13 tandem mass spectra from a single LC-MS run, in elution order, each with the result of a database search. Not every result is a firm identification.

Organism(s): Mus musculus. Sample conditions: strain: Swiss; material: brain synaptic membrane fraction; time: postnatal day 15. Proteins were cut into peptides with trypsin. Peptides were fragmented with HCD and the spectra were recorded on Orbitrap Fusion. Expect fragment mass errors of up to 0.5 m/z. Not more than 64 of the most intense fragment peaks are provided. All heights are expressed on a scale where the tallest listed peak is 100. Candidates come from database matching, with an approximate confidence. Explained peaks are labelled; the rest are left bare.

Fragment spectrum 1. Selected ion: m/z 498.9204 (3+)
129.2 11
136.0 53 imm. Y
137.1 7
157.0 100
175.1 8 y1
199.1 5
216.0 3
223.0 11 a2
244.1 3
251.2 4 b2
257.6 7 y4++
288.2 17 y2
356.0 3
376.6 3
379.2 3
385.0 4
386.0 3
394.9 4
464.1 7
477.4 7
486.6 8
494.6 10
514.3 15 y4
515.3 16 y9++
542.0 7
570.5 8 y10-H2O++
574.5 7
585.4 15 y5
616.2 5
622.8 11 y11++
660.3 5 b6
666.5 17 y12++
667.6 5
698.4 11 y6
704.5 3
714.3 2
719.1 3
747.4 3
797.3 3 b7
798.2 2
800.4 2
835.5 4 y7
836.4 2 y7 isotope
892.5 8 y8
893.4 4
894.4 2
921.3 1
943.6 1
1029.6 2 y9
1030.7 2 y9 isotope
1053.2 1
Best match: YSSQHGHLAPELR
How sure: almost certain
Also possible: none
Modifications: none
Calculated monoisotopic mass: 1493.7375 Da
Source protein: Catenin delta-2 (Ctnnd2, O35927)
Taxon: Mus musculus
Peptide ends: one end was not made by the enzyme

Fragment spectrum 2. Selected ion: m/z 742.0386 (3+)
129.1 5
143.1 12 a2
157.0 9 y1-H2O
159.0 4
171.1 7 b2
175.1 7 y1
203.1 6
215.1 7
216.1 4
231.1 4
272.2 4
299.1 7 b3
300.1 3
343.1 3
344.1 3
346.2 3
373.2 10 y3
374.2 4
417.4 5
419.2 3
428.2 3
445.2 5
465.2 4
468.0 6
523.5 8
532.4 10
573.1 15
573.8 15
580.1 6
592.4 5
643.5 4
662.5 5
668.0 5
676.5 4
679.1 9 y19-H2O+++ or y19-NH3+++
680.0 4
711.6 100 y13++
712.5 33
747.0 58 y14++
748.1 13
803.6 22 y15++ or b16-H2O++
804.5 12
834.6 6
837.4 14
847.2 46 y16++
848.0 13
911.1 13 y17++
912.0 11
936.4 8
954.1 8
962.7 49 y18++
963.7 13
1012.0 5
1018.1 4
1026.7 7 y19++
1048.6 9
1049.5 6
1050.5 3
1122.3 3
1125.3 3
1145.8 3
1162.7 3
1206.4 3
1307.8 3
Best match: GLQCQSLAPPSGREQAPEPTR as its M+2 isotope
How sure: almost certain
Also possible: none
Modifications: none
Calculated monoisotopic mass: 2221.0910 Da
Source protein: Putative ribosome-binding factor A, mitochondrial (Rbfa, Q6P3B9)
Taxon: Mus musculus

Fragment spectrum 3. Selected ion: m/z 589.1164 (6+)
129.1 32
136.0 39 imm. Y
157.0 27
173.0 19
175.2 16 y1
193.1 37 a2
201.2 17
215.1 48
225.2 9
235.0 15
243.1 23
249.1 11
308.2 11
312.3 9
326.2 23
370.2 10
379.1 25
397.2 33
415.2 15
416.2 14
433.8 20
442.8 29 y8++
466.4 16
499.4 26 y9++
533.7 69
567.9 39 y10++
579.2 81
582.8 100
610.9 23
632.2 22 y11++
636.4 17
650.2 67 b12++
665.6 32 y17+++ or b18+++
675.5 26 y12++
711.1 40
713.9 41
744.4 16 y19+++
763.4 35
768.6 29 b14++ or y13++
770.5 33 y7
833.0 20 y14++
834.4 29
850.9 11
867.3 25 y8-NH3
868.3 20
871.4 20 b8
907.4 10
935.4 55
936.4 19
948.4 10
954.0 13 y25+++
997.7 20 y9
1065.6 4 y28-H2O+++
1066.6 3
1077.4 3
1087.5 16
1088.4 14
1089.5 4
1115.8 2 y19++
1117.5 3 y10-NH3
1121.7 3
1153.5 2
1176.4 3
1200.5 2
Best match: GYPHLCSICDLPVHSN[Deamidated]KEWSQHINGASHSRR
How sure: about even
Also possible: GYPHLCSICDLPVHSNKEWSQHIN[Deamidated]GASHSRR - less likely; GYPHLCSICDLPVHSNKEWSQHINGASHSRR as its M+1 isotope - less likely; GYPHLCSICDLPVHSNKEWSQ[Deamidated]HINGASHSRR - less likely
Source protein: Matrin-3 (Matr3, Q8K310)
Taxon: Mus musculus

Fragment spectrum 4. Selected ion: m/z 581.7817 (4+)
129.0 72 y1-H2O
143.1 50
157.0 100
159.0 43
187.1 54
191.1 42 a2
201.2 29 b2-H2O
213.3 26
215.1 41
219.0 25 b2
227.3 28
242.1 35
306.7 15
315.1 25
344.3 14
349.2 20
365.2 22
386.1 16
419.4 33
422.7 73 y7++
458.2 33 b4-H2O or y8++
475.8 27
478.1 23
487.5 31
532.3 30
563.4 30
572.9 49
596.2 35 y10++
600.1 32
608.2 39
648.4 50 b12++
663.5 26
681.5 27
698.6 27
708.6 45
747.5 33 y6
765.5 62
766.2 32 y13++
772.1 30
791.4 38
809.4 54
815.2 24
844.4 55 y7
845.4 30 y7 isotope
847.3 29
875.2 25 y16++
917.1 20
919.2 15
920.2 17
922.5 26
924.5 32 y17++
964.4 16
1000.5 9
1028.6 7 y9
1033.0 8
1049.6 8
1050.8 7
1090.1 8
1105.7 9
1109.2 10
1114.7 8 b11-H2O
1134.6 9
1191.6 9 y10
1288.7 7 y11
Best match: SMEQVCGGDKPYIAPSDLERK as its M+1 isotope
How sure: almost certain
Also possible: none
Modifications: none
Calculated monoisotopic mass: 2322.0984 Da
Source protein: Atlastin-2 (Atl2, Q6PA06)
Taxon: Mus musculus

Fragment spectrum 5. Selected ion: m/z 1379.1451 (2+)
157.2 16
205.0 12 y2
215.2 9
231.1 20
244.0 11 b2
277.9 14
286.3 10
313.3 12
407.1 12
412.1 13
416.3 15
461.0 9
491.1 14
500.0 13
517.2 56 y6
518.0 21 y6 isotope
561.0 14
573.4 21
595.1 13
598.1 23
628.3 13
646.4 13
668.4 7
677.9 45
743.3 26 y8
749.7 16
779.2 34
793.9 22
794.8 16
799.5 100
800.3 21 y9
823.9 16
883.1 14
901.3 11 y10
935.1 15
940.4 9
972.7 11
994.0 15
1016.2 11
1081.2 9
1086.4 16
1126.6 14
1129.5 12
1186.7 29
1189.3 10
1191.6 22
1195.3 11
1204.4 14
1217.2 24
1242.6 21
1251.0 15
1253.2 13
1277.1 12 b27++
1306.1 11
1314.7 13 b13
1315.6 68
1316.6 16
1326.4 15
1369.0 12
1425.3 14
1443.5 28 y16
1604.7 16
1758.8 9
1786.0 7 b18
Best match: SRVEEPGGTATTQPTAMAATGPQ[Deamidated]GPGTGE
How sure: less likely
Also possible: none

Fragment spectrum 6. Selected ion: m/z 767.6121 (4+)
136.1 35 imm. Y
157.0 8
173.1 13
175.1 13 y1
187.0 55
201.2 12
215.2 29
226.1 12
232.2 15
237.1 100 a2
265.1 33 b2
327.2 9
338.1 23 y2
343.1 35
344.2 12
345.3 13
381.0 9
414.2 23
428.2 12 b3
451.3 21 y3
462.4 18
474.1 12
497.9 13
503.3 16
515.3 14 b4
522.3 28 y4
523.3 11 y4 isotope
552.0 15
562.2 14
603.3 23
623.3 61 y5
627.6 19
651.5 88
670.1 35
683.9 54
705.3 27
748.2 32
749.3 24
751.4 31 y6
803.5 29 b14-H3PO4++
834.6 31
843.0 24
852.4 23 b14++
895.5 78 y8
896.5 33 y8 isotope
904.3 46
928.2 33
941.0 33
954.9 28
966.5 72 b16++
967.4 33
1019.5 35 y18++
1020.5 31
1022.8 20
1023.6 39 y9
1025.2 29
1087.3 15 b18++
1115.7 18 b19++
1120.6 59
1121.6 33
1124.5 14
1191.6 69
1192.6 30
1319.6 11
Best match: TYYSPVYRS[Phospho]PNHGTVELQGSQTALYR
How sure: more likely than not
Also possible: TYYS[Phospho]PVYRSPNHGTVELQGSQTALYR - less likely; TYYSPVYRSPNHGT[Phospho]VELQGSQTALYR - less likely
Source protein: Plakophilin-4 (Pkp4, Q68FH0)
Taxon: Mus musculus

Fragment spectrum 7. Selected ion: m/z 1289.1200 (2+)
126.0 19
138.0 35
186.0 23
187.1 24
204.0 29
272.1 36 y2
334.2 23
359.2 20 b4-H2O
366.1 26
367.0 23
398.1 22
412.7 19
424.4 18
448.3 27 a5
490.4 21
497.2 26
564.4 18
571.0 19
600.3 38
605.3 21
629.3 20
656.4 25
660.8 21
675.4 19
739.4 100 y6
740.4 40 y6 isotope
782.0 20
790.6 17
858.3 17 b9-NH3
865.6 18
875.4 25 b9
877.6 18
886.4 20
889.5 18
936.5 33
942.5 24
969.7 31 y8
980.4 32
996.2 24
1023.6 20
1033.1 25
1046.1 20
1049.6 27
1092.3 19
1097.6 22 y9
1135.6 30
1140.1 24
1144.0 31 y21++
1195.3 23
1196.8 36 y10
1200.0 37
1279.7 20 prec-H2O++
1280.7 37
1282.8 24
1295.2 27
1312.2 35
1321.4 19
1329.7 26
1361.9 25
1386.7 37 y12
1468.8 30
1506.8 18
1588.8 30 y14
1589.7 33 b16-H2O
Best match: AMSSVGIQTISDCSVQTEPEQLPR as its M+1 isotope
How sure: highly likely
Also possible: none
Modifications: none
Calculated monoisotopic mass: 2575.2258 Da
Source protein: Protein bassoon (Bsn, O88737)
Taxon: Mus musculus

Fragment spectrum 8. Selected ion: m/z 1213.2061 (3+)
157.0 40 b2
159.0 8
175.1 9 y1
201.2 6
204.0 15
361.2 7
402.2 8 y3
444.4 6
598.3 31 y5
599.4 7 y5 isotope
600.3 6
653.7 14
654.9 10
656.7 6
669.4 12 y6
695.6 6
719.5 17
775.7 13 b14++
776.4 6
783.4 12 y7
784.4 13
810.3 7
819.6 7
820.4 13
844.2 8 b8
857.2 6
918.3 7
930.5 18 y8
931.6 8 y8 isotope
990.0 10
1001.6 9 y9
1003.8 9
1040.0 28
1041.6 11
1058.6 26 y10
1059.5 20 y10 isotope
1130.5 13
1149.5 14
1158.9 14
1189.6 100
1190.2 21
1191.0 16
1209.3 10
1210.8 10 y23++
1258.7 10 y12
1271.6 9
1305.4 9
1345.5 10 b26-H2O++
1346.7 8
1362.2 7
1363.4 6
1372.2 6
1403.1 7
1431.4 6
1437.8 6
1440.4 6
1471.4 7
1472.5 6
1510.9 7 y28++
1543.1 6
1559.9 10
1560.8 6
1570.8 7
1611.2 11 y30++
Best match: GVNFAEEPMRSDSEN[Deamidated]GEEEEAAEAGAFNAPVINR
How sure: more likely than not
Also possible: GVNFAEEPMRSDSENGEEEEAAEAGAFN[Deamidated]APVINR - less likely; GVNFAEEPMRSDSENGEEEEAAEAGAFNAPVINR as its M+1 isotope - less likely

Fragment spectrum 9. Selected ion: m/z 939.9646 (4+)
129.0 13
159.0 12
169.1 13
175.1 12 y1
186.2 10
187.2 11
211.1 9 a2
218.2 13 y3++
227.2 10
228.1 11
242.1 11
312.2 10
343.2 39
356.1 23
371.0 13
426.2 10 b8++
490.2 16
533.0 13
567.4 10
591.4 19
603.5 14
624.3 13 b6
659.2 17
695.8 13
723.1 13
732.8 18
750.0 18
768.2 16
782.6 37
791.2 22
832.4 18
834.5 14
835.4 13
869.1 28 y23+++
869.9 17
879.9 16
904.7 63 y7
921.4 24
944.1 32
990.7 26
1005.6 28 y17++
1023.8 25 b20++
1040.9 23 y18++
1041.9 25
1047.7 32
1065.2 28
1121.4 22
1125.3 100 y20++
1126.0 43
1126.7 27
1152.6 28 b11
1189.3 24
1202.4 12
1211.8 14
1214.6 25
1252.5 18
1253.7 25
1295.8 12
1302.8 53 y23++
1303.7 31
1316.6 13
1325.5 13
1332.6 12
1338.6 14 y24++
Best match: THADAQVQTEAPEEPAAMAPVSQYDTLRLEAFLR as its M+1 isotope
How sure: highly likely
Also possible: none
Modifications: none
Calculated monoisotopic mass: 3754.8261 Da
Source protein: Cytoplasmic dynein 2 intermediate chain 2 (Dync2i2, Q5U4F6)
Taxon: Mus musculus

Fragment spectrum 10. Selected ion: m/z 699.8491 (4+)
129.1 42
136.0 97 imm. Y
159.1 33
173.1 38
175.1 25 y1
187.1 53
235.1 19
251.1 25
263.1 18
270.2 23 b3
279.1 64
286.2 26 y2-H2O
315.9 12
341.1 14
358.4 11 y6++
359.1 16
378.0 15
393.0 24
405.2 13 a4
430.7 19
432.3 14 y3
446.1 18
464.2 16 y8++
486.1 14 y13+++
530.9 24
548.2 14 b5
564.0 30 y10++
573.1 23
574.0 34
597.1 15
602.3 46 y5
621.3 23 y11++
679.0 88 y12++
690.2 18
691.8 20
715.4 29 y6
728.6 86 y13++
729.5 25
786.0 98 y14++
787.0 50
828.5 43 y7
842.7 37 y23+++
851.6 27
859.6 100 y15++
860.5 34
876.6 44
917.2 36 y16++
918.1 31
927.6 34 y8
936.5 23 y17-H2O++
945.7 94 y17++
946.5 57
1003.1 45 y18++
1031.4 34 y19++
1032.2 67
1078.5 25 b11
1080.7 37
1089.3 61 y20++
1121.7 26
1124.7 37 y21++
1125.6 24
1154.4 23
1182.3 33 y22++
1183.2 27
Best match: LGVYDADGDGDFDVDDAKVLLGLKER as its M+1 isotope
How sure: almost certain
Also possible: none
Modifications: none
Calculated monoisotopic mass: 2794.3661 Da
Source protein: Aspartyl/asparaginyl beta-hydroxylase (Asph, Q8BSY0)
Taxon: Mus musculus

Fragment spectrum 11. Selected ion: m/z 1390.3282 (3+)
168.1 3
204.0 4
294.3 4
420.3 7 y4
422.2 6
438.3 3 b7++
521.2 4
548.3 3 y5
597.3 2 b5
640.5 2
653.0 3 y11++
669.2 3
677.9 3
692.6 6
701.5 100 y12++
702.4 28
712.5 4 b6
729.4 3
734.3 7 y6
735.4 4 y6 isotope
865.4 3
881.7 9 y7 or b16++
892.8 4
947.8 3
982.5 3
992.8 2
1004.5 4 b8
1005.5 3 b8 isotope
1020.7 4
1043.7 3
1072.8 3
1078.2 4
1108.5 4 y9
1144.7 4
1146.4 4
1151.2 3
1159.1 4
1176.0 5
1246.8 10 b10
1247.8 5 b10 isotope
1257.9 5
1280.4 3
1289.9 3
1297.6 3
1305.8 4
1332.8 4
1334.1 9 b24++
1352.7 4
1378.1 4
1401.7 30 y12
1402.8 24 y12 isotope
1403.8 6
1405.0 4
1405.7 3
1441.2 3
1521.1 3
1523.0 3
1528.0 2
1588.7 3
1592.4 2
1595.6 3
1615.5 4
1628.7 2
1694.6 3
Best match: VRILDDYEEISAGDEGEFQQSNNGVPPVQVFWQSTGR as its M+2 isotope
How sure: more likely than not
Also possible: VRILDDYEEISAGDEGEFQQSNN[Deamidated]GVPPVQVFWQSTGR as its M+1 isotope - less likely
Source protein: Cullin-9 (Cul9, Q80TT8)
Taxon: Mus musculus

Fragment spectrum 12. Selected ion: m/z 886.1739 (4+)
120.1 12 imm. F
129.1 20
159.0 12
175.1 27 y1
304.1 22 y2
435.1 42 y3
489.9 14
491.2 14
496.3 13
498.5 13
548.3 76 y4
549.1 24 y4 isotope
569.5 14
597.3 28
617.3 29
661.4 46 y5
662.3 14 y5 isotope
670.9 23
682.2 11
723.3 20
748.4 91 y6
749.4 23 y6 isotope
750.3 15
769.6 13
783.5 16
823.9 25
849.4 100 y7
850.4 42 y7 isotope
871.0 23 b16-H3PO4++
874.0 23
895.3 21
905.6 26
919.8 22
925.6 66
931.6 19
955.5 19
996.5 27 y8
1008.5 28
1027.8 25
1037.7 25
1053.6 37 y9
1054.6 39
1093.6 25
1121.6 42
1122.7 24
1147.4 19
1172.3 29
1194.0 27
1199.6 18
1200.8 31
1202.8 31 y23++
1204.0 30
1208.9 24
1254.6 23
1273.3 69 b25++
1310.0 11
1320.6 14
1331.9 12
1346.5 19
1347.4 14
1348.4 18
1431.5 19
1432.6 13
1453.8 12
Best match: KLADQCT[Phospho]GLQGFLVFHSFGGGTGSGFTSLLMER
How sure: more likely than not
Also possible: none

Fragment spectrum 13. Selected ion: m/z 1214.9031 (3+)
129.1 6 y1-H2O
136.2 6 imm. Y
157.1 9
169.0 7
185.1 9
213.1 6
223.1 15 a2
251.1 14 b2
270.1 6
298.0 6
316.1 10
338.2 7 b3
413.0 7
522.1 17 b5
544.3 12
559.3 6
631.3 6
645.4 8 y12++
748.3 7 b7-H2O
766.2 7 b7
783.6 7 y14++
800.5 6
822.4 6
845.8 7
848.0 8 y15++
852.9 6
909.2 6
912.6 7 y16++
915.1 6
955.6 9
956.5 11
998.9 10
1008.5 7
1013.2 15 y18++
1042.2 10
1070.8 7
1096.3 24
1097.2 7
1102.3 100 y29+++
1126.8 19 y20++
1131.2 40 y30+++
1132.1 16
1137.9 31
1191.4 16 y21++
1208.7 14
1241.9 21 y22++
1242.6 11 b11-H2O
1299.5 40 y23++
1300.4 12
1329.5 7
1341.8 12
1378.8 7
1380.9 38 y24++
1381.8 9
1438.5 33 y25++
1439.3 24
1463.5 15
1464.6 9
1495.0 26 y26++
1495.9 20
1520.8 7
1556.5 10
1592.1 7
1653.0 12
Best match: SYSPSMLDYDTENLNSEEIYSSLRGVTEAIEK as its M+2 isotope
How sure: highly likely
Also possible: SYSPSMLDYDTENLN[Deamidated]SEEIYSSLRGVTEAIEK as its M+1 isotope - less likely; SYSPSMLDYDTEN[Deamidated]LNSEEIYSSLRGVTEAIEK as its M+1 isotope - less likely
Modifications: none
Calculated monoisotopic mass: 3639.6774 Da
Source protein: CLIP-associating protein 1 (Clasp1, Q80TV8)
Taxon: Mus musculus